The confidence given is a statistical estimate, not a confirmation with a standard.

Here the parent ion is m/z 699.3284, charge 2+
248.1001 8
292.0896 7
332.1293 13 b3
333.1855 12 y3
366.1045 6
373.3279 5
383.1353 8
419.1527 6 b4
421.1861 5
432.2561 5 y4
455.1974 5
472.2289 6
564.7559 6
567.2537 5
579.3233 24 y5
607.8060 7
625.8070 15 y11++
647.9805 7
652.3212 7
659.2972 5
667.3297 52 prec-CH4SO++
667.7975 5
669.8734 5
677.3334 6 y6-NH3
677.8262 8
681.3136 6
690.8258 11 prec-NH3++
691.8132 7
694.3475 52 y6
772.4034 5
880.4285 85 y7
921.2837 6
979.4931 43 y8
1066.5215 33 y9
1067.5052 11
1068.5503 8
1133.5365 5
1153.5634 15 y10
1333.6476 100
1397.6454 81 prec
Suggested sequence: M[Oxidation]PSSVWDFVASR
Conf.: confident, 99%
Modifications: oxidation on M1 | Formula: C62H92N16O19S | Calculated monoisotopic mass: 1396.6445 Da | Precursor error: -1.6 ppm | Bonds covered: 9 of 11 | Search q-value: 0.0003 | Order not shown by the fragments: A10-R12

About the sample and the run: enzyme=trypsin.